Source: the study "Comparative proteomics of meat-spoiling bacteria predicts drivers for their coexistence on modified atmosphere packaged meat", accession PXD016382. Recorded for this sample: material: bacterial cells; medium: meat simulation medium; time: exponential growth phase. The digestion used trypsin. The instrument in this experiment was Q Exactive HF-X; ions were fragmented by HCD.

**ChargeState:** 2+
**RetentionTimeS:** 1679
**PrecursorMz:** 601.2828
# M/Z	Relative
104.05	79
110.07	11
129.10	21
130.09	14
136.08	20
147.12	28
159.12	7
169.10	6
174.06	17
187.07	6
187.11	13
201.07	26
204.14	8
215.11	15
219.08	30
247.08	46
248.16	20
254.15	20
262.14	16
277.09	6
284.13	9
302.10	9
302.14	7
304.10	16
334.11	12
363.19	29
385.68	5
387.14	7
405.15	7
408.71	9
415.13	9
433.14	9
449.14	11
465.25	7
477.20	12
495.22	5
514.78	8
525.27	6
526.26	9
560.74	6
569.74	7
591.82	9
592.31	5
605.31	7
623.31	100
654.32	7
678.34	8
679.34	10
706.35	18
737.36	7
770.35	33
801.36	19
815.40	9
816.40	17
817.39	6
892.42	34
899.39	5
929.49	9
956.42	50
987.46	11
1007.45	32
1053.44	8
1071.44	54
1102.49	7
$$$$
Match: VDSVM(+15.99)EGTYGK (confidence 99%)
Modified residues: oxidation on M5 | Explained intensity: 26% | Backbone bonds with an ion: 8 of 10 | Protein match: RNA pseudouridylate synthase (BTBSAS_90089, A0A1D2LPP1) | Residues: 174-184 | Species: Brochothrix thermosphacta | Measured neutral mass: 1200.551 Da | Order taken from the database: G7-Y9
Ions assigned: 104.05 (immonium M), 129.10 (y1-H2O), 130.09 (y1-NH3), 136.08 (immonium Y), 147.12 (y1), 187.11 (a2), 204.14 (y2), 215.11 (b2), 284.13 (b3-H2O), 302.14 (b3), 334.11 (internal-M(+15.99)EG), 525.27 (y5), 654.32 (y6), 801.36 (y7), 987.46 (y9), 1102.49 (y10)
Apparently also in the isolation window: MDGEM(+15.99)PYTDK (2+), giving 247.08 (b2), 262.14 (y2), 304.10 (b3), 363.19 (y3), 433.14 (b4), 623.31 (y5), 770.35 (y6), 956.42 (y8), 1071.44 (y9)